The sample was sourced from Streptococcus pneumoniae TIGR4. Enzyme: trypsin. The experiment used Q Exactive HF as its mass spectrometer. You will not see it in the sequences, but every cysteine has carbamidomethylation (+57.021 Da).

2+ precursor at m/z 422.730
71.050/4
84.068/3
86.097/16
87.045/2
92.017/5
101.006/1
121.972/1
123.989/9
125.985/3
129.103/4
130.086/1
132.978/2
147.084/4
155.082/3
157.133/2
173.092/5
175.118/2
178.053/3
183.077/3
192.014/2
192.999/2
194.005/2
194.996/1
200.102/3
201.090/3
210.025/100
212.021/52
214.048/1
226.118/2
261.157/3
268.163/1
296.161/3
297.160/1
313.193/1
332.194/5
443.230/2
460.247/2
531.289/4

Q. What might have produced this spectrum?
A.
1. EALAQANK | 99%

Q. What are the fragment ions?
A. y2 261.157, y3 332.194, y4 460.247, y5 531.289, b2 201.090, y1-H2O 129.103, y1-NH3 130.086, y4-NH3 443.230, b2-H2O 183.077, b3-H2O 296.161, a2 173.092, imm(L/I) 86.097

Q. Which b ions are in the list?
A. b2.

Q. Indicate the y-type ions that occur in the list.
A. y2, y3, y4 and y5.